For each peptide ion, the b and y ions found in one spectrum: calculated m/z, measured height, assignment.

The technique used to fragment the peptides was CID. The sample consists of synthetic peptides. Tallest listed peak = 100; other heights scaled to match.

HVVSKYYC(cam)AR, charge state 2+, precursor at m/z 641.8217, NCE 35
237.135 25 b2
246.156 1 y2
276.169 1 b5(2+)
336.203 7 b3
406.187 3 y3
423.235 3 b4
439.232 1 b7(2+)
474.224 2 y7(2+)
519.247 3 b8(2+)
523.758 3 y8(2+)
551.330 8 b5
554.766 3 b9(2+)
569.250 14 y4
573.292 24 y9(2+)
714.393 2 b6
732.313 29 y5
860.408 10 y6
877.457 3 b7
947.440 33 y7
1037.487 1 b8
1046.509 100 y8
1108.524 3 b9
1145.577 5 y9

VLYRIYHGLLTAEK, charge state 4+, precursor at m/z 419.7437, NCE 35
147.113 2 y1
174.100 1 y3(2+)
213.160 9 b2
224.624 1 y4(2+)
266.666 1 b4(2+)
276.155 1 y2
281.166 1 y5(2+)
323.208 1 b5(2+)
334.855 1 b8(3+)
337.708 1 y6(2+)
344.522 1 y9(3+)
347.193 6 y3
366.219 1 y7(2+)
372.550 2 b9(3+)
376.223 1 b3
382.217 1 y10(3+)
410.245 8 b10(3+)
434.748 1 y8(2+)
443.927 1 b11(3+)
448.240 10 y4
467.606 1 b12(3+)
473.269 2 b7(2+)
488.605 100 y12(3+)
501.780 7 b8(2+)
510.621 1 b13(3+)
516.280 3 y9(2+)
526.300 81 y13(3+)
532.324 1 b4
558.322 14 b9(2+)
561.324 5 y5
572.822 2 y10(2+)
614.864 7 b10(2+)
665.388 1 b11(2+)
674.408 1 y6
700.906 1 b12(2+)
731.430 1 y7
732.404 1 y12(2+)
808.472 1 b6
868.489 1 y8
1002.552 1 b8
1115.636 1 b9

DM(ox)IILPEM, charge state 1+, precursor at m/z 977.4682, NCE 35
279.101 1 y2
376.154 28 y3
489.238 50 y4
489.238 50 b4
602.322 100 y5
699.375 2 b6
715.406 2 y6
828.417 10 b7
862.441 1 y7